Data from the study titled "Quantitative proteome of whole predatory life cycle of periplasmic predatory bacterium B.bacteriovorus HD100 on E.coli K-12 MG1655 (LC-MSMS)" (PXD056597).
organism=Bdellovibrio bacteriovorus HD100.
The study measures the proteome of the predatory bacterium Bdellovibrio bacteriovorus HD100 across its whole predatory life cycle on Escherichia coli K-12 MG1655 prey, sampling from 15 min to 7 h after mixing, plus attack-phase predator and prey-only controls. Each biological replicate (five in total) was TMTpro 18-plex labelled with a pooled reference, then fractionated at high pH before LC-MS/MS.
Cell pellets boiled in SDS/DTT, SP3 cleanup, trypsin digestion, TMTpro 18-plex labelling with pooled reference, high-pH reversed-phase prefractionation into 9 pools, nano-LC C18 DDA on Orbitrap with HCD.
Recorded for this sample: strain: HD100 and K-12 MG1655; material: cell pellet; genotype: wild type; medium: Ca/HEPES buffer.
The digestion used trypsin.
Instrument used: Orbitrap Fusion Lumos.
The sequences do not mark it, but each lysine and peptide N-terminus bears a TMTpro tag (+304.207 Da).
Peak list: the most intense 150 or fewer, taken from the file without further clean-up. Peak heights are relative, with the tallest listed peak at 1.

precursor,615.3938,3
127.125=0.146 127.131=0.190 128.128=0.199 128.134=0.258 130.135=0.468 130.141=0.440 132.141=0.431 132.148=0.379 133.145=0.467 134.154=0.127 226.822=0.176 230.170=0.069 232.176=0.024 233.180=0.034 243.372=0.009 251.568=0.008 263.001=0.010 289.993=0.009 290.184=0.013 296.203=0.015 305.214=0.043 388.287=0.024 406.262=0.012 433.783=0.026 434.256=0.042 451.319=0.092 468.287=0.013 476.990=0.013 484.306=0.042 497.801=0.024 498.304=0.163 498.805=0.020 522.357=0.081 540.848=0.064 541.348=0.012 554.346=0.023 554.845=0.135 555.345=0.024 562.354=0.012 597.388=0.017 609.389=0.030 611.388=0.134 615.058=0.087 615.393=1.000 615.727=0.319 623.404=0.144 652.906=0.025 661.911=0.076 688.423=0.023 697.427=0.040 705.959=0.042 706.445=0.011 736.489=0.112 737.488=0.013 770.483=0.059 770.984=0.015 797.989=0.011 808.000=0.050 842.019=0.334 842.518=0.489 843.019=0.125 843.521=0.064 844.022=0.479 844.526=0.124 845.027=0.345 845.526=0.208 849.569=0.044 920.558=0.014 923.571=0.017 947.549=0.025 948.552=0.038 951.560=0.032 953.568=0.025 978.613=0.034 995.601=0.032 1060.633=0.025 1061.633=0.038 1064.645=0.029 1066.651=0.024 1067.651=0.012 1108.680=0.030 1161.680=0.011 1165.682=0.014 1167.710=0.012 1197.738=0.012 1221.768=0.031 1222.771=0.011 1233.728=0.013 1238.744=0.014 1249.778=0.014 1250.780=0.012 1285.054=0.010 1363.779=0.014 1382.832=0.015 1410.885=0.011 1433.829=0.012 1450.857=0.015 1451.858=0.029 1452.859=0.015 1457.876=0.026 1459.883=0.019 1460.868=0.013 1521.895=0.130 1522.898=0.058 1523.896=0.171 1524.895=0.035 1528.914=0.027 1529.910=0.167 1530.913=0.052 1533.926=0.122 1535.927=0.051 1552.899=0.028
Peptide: EKEILTAK (confidence 0.99)
PTMs: only the fixed ones
Elemental formula: C65[13C]21H149N13[15N]6O23
Theoretical neutral mass: 1843.1600 Da
Explained intensity: 57%
Species: Bdellovibrio bacteriovorus
Measured neutral mass: 1843.160 Da
Ion assignments: 127.13: reporter | 127.13: reporter | 128.13: reporter | 128.13: reporter | 130.14: reporter | 130.14: reporter | 132.14: reporter | 132.15: reporter | 133.15: reporter | 134.15: reporter | 305.21: tag ion | 406.26: a1 | 433.78: b2²⁺ | 434.26: b1 | 451.32: y1 | 498.30: b3²⁺ | 498.81: b3²⁺ isotope | 522.36: y2 | 554.85: b4²⁺ | 555.35: b4²⁺ isotope | 609.39: precursor-H2O³⁺ | 611.39: b5²⁺ | 615.39: precursor³⁺ | 615.73: precursor³⁺ isotope | 623.40: y3 | 652.91: b6-H2O²⁺ | 661.91: b6²⁺ | 688.42: b7-H2O²⁺ | 697.43: b7²⁺ | 705.96: y7²⁺ | 736.49: y4 | 737.49: y4 isotope | 849.57: y5 | 978.61: y6 | 995.60: b3 | 1108.68: b4 | 1221.77: b5 | 1222.77: b5 isotope